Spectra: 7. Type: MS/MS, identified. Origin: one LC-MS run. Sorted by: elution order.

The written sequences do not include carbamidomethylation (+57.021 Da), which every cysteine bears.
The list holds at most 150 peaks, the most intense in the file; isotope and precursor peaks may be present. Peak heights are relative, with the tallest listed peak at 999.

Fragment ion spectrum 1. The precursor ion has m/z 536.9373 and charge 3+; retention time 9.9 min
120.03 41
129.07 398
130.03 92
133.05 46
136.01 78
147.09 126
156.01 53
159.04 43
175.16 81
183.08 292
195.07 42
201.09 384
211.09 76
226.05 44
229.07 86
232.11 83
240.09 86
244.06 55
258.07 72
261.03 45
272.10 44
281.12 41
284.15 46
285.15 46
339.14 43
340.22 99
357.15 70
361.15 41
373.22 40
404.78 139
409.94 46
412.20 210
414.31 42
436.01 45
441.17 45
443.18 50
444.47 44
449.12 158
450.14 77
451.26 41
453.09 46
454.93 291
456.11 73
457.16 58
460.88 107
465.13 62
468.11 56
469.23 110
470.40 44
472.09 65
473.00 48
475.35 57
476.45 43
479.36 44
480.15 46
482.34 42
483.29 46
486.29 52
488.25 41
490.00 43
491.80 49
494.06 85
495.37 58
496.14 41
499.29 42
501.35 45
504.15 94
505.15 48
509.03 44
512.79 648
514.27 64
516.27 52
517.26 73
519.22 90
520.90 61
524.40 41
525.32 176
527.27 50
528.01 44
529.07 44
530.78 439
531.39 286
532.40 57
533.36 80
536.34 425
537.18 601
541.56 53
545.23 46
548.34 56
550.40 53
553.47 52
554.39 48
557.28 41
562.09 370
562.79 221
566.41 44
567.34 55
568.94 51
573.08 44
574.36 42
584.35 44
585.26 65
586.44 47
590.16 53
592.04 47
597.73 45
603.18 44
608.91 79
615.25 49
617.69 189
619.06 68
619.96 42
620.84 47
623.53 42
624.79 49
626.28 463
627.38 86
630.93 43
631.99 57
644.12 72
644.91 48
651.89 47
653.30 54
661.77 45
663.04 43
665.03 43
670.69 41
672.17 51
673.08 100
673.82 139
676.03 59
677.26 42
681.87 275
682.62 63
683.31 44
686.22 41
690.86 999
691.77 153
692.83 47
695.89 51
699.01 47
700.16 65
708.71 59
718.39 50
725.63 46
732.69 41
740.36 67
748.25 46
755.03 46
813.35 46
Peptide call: EVEQVSEKYREGR, high, 99%
Monoisotopic mass: 1607.7903 Da; Precursor mass error: -0.2 ppm; Measured neutral mass: 1607.790 Da; Stretches of unproven order: S6-E7, K8-Y9
Interpreted peaks: 175.16 = y1, 201.09 = a2, 229.07 = b2, 232.11 = y2, 340.22 = b3-H2O, 361.15 = y3, 404.78 = y6++, 469.23 = y7++ or b4-NH3, 486.29 = b4, 494.06 = y12+++, 512.79 = y8++, 517.26 = y4, 562.09 = y9++, 585.26 = b5, 626.28 = y10++, 681.87 = y11-H2O++, 690.86 = y11++

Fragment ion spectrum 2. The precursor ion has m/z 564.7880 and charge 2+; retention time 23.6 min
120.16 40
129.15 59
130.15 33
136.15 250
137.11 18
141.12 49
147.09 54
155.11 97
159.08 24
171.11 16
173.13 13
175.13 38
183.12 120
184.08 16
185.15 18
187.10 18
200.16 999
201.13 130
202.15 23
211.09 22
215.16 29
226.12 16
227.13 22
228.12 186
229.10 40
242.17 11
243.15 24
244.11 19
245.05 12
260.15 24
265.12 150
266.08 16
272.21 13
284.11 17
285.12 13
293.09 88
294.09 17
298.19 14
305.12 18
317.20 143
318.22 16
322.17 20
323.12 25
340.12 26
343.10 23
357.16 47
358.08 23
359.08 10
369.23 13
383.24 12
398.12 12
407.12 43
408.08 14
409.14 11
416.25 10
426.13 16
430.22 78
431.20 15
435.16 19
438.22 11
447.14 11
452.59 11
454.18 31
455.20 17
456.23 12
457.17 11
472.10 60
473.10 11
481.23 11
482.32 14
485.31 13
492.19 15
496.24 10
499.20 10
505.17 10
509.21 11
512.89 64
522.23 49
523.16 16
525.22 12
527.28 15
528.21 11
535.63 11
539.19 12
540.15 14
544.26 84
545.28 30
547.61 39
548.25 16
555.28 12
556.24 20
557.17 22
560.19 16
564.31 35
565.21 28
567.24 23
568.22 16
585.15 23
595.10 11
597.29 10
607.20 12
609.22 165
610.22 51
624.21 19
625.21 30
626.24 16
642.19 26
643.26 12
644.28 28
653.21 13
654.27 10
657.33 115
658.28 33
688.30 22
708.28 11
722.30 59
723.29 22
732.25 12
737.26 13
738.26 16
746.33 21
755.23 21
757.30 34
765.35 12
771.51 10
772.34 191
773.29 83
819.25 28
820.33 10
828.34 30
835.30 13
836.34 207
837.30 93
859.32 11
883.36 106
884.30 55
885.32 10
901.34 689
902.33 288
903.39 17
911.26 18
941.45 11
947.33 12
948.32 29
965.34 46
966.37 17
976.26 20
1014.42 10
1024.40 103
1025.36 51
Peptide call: YENLSSIFR, fairly high, 90%
Monoisotopic mass: 1127.5611 Da; Precursor mass error: +0.3 ppm; Measured neutral mass: 1127.561 Da; Stretches of unproven order: S6-I7
Interpreted peaks: 175.13 = y1, 265.12 = a2, 293.09 = b2, 322.17 = y2, 407.12 = b3, 408.08 = b3 isotope, 522.23 = y4, 523.16 = y4 isotope, 609.22 = y5, 610.22 = y5 isotope, 722.30 = y6, 723.29 = y6 isotope, 819.25 = y7-NH3, 820.33 = y7-NH3 isotope, 836.34 = y7, 837.30 = y7 isotope, 948.32 = y8-NH3, 965.34 = y8, 966.37 = y8 isotope

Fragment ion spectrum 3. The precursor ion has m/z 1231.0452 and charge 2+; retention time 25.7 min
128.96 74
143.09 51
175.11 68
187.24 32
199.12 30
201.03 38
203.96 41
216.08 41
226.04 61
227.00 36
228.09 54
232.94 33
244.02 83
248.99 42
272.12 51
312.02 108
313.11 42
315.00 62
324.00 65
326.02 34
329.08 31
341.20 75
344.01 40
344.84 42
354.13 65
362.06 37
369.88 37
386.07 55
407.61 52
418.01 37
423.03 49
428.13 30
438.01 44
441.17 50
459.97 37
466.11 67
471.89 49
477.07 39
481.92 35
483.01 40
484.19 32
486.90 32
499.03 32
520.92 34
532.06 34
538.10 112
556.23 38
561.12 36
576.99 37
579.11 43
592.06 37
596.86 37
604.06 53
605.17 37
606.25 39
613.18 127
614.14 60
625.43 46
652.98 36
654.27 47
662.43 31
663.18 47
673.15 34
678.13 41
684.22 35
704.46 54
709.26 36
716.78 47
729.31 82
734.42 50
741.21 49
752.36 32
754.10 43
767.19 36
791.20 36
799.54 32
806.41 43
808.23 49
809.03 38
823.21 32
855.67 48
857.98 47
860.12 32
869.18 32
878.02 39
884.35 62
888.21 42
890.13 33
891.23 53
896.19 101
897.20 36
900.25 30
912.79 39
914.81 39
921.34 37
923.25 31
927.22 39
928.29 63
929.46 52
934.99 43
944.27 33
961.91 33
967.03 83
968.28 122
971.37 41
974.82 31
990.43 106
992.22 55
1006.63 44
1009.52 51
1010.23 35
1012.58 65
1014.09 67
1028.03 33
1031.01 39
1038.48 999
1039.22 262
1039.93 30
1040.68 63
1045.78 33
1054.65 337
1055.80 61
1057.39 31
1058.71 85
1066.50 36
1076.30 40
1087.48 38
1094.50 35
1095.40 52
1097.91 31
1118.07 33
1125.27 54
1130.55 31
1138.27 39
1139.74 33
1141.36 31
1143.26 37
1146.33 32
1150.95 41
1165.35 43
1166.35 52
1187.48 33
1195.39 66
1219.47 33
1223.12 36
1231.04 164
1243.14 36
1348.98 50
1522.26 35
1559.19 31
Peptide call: AAENPPEVDDVEEVAYEYEHR, high, 99%
Monoisotopic mass: 2460.0717 Da; Precursor mass error: +1.7 ppm; Measured neutral mass: 2460.076 Da; Stretches of unproven order: P6-E7, D10-E13, Y16-E17
Interpreted peaks: 143.09 = b2, 175.11 = y1, 244.02 = a3, 272.12 = b3, 312.02 = y2, 386.07 = b4, 441.17 = y3, 466.11 = b5-NH3, 483.01 = b5, 604.06 = y4, 709.26 = b7, 791.20 = b8-NH3, 808.23 = b8, 896.19 = y6, 897.20 = y6 isotope, 923.25 = b9, 967.03 = y7, 990.43 = y16++, 1038.48 = y17++ or b10, 1066.50 = y8

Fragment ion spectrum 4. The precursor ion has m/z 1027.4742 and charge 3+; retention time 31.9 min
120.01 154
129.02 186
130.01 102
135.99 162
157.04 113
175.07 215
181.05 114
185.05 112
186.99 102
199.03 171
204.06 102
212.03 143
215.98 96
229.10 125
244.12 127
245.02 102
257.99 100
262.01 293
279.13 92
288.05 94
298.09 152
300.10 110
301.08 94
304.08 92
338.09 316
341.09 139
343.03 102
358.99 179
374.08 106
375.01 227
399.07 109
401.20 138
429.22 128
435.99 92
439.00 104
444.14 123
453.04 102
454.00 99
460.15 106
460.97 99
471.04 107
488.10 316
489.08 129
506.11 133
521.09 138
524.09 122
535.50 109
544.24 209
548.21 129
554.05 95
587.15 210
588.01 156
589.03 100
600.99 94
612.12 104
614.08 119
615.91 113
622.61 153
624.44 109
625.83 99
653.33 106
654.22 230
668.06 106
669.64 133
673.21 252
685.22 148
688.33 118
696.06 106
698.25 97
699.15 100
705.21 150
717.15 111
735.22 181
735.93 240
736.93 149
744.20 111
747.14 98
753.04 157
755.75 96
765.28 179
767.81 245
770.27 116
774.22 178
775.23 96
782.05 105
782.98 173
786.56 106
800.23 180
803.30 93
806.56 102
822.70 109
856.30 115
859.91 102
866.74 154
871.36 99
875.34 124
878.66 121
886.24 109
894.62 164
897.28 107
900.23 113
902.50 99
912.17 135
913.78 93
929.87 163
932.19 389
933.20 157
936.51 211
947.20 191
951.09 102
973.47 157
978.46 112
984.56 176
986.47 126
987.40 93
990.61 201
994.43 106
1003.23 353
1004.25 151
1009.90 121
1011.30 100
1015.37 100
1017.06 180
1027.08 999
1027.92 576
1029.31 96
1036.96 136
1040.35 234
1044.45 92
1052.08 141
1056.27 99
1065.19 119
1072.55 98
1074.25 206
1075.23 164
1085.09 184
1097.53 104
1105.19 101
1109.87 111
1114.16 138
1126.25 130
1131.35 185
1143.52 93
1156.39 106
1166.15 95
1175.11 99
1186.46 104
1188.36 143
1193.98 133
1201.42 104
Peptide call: MASSFPNPATTMAQVVATSNAAGTTGYDYR, fairly high, 90%
Monoisotopic mass: 3079.4015 Da; Precursor mass error: -0.2 ppm; Measured neutral mass: 3079.401 Da; Stretches of unproven order: M1-F5, P6-N7, P8-V15, V16-S19, N20-A21, G26-Y27
Interpreted peaks: 120.01 = immonium F, 135.99 = immonium Y, 157.04 = y1-H2O, 175.07 = y1, 262.01 = a3, 338.09 = y2, 453.04 = y3, 524.09 = b5, 673.21 = y5, 735.22 = b7, 767.81 = b15++, 774.22 = y6, 775.23 = y6 isotope, 875.34 = y7, 932.19 = y8, 933.20 = y8 isotope, 947.20 = b19++, 1003.23 = y9, 1004.25 = y9 isotope, 1188.36 = y11

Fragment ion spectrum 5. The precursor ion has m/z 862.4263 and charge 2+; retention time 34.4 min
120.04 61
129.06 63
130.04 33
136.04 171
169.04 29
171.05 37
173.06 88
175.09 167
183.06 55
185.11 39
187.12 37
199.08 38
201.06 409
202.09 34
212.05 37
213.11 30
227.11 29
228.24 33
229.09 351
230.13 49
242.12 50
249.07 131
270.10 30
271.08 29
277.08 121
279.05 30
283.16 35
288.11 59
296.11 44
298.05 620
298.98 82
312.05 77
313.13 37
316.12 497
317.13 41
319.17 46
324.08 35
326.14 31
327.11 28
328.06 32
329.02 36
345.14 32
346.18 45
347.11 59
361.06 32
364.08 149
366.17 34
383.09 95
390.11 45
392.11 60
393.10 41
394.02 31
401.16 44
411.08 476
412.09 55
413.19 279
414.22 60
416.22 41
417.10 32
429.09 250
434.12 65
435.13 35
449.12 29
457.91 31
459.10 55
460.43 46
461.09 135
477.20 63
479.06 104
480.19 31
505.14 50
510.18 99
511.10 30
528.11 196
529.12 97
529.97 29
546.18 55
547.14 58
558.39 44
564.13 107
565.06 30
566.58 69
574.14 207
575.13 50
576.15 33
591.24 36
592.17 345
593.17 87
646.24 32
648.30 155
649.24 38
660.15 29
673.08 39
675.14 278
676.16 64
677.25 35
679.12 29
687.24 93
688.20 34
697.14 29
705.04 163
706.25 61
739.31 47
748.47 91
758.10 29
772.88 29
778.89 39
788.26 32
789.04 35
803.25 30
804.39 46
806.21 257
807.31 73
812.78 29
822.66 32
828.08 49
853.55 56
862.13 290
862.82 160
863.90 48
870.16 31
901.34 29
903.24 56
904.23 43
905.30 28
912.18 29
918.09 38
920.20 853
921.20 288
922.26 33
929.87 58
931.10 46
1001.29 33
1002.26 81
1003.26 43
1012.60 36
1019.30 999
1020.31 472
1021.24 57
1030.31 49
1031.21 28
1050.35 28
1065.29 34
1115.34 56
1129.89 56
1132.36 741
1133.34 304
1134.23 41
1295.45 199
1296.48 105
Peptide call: DLSLYIVNMFDTHR, high, 99%
Monoisotopic mass: 1722.8399 Da; Precursor mass error: -1.1 ppm; Measured neutral mass: 1722.838 Da; Stretches of unproven order: D1-L2
Interpreted peaks: 120.04 = immonium F, 136.04 = immonium Y, 175.09 = y1, 201.06 = a2, 229.09 = b2, 288.11 = a3, 298.05 = b3-H2O, 312.05 = y2, 316.12 = b3, 401.16 = a4, 411.08 = b4-H2O, 412.09 = b4-H2O isotope, 413.19 = y3, 414.22 = y3 isotope, 429.09 = b4, 461.09 = y7++, 510.18 = y8++ or y4-H2O, 528.11 = y4, 564.13 = a5, 574.14 = b5-H2O, 575.13 = b5-H2O isotope, 592.17 = b5, 593.17 = b5 isotope, 648.30 = y10++, 675.14 = y5, 676.16 = y5 isotope, 687.24 = b6-H2O, 688.20 = b6-H2O isotope, 705.04 = b6 or y11++, 748.47 = y12++, 788.26 = y6-H2O, 804.39 = b7, 806.21 = y6, 807.31 = y6 isotope, 901.34 = b8-NH3, 920.20 = y7, 921.20 = y7 isotope, 1001.29 = y8-H2O, 1002.26 = y8-NH3, 1003.26 = y8-NH3 isotope, 1019.30 = y8, 1020.31 = y8 isotope, 1132.36 = y9, 1133.34 = y9 isotope, 1295.45 = y10, 1296.48 = y10 isotope

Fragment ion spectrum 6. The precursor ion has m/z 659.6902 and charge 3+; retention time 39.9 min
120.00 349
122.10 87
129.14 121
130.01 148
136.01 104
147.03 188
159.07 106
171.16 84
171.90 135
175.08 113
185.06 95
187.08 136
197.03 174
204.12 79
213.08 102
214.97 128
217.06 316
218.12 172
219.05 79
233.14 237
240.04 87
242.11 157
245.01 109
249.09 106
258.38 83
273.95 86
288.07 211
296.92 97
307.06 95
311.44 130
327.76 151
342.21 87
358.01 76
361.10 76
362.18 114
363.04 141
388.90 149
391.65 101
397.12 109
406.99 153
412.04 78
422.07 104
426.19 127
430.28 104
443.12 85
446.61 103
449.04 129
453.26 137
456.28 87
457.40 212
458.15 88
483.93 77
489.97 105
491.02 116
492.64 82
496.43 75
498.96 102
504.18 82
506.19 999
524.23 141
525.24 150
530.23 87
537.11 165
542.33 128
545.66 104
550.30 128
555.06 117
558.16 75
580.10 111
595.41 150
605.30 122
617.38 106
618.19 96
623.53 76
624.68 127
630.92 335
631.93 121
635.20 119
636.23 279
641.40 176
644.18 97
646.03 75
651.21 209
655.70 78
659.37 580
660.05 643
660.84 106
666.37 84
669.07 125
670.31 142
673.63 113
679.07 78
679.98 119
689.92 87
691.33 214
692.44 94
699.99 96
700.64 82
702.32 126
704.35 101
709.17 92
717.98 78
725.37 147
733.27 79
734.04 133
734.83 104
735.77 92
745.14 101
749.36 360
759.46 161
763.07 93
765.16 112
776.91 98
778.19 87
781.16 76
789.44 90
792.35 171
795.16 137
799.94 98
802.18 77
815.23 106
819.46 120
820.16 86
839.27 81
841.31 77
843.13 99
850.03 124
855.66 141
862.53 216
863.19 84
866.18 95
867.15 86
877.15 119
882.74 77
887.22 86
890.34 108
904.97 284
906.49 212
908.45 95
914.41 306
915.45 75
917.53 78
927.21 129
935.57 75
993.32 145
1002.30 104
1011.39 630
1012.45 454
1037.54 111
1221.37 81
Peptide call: ENPFGIAPNALKYKASTR, fairly high, 90%
Monoisotopic mass: 1976.0480 Da; Precursor mass error: +0.4 ppm; Measured neutral mass: 1976.049 Da; Stretches of unproven order: E1-N9, L11-K12, Y13-T17
Interpreted peaks: 120.00 = immonium F, 136.01 = immonium Y, 175.08 = y1, 483.93 = y8++, 506.19 = b10++, 725.37 = y6, 1011.39 = b10, 1012.45 = b10 isotope, 1037.54 = y9

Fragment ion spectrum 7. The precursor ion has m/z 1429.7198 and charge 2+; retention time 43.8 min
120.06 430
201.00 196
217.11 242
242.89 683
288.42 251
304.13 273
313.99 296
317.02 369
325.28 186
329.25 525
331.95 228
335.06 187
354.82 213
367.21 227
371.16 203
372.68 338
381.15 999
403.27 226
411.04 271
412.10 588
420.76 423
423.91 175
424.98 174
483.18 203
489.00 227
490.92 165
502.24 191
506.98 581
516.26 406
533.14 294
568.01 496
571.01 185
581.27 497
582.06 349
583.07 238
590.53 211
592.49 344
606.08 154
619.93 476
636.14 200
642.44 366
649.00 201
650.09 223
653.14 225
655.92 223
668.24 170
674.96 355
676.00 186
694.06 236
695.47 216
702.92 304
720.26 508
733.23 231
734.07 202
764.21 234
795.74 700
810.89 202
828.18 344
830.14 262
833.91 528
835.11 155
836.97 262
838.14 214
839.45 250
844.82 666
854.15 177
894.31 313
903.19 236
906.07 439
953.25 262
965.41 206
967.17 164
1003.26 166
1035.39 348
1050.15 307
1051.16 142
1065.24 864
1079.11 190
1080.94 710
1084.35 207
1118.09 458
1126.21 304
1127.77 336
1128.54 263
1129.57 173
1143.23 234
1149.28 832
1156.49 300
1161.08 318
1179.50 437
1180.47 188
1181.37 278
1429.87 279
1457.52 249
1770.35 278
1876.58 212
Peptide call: TFEEIVLEQNSIYIEGVEALAESFK, fairly high, 90%
Monoisotopic mass: 2857.4273 Da; Precursor mass error: -0.8 ppm; Measured neutral mass: 2857.425 Da; Stretches of unproven order: T1-I14, E15-V17, E18-L20, A21-E22, S23-K25
Interpreted peaks: 120.06 = immonium F, 381.15 = y3, 581.27 = y5, 894.31 = y8, 1179.50 = y11, 1180.47 = y11 isotope

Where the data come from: The study's record names Drosophila melanogaster and Homo sapiens. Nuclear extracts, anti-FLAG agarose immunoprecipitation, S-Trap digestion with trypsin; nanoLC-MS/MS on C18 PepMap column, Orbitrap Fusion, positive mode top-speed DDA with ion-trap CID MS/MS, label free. Conditions of this sample: strain: S2. Cleavage enzyme: trypsin. Which instrument? Orbitrap Fusion. The fragment scans are low resolution (about ±0.5 m/z).